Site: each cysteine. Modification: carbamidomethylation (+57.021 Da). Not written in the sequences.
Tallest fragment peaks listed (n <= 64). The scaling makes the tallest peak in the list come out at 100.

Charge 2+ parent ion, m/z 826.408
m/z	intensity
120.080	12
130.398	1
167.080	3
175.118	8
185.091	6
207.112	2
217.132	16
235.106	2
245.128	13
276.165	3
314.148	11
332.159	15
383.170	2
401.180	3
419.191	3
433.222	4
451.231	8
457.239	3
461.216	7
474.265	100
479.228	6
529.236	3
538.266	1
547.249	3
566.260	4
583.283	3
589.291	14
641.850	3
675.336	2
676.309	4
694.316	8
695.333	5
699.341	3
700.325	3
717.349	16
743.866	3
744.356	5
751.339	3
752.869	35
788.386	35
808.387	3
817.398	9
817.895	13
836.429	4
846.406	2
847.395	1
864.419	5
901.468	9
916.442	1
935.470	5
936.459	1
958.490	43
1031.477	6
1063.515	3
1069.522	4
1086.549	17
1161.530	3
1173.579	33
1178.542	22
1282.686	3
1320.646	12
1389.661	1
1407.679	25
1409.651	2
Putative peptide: FPSFSQGLAQDPTTR
How sure: 99%
Lower-ranked matches: none close
Modifications: none | Chemical formula: C73H110N20O24 | Theoretical neutral mass: 1650.8002 Da | Backbone bonds with an ion: 13 of 14
Assignments:
mz,ion
474.265,y4
958.490,y9
788.386,y7
752.869,y14^2+
1173.579,y11
1407.679,y13
1178.542,b11
1086.549,y10
717.349,y6
217.132,a2
332.159,b3
589.291,y5
817.895,p-NH3^2+
245.128,b2
1320.646,y12
120.080,imm(F)
314.148,b3-H2O
901.468,y8
817.398,p-H2O^2+
175.118,y1
694.316,b6
451.231,a4
461.216,b4-H2O
479.228,b4
185.091,int PS
864.419,b8
744.356,y14-NH3^2+
695.333,y13-H2O^2+
566.260,b5
836.429,a8
1069.522,y10-NH3
676.309,b6-H2O
547.249,int PSFSQ
743.866,y14-H2O^2+
700.325,y6-NH3
457.239,y4-NH3
276.165,y2
699.341,y6-H2O
1063.515,b10
751.339,b7
419.191,int PSFS
167.080,int PS-H2O
207.112,int SF-CO
846.406,b8-H2O
235.106,int SF
1389.661,y13-H2O
538.266,a5
847.395,b8-NH3

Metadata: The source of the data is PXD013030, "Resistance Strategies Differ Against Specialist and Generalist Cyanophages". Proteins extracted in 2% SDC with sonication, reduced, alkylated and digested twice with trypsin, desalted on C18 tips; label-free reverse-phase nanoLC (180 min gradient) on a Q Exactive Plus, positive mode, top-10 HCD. Recorded for this sample: organism: Synechococcus; treatment: cyanophage infection. For digestion, trypsin was used. The method of fragmentation was HCD.